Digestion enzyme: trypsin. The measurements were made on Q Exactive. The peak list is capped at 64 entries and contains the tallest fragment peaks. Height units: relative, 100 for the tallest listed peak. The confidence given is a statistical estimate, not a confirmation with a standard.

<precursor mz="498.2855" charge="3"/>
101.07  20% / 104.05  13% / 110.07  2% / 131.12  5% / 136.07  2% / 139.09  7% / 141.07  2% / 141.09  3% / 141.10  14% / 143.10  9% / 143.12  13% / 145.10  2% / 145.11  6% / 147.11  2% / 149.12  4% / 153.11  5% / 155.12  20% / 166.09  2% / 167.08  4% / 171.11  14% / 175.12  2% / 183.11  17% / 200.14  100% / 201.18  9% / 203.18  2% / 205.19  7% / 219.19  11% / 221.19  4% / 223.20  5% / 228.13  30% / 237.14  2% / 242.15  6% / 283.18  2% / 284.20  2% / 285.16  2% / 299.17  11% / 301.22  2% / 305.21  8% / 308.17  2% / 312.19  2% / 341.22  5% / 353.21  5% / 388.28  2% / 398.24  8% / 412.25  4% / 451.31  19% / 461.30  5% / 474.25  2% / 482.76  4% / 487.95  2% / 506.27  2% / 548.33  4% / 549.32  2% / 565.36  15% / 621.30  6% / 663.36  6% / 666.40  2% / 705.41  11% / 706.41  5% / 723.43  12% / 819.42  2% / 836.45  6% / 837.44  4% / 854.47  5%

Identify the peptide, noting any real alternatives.
NIIGLQMGTNK(+304.21), 0.99

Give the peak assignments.
101.07 = Imm-Q; 104.05 = Imm-M; 143.12 = int(IG-CO); 171.11 = int(IG); 200.14 = a2; 228.13 = b2; 242.15 = int(LQ); 283.18 = y2^2+; 284.20 = int(IIG); 299.17 = int(GLQ); 305.21 = intact tag; 341.22 = b3; 353.21 = y4-H2O^2+; 398.24 = b4; 412.25 = int(IGLQ); 451.31 = y1; 482.76 = y6-H2O^2+; 548.33 = y2-NH3; 565.36 = y2; 666.40 = y3; 705.41 = y4-H2O; 706.41 = y4-NH3; 723.43 = y4; 836.45 = y5-H2O; 837.44 = y5-NH3; 854.47 = y5

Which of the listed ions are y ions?
y1, y2, y3, y4 and y5.

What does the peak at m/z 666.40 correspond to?
The m/z 666.40 peak is y3, meaning the last 3 residues (TNK), charge 1+.

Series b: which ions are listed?
b2, b3 and b4.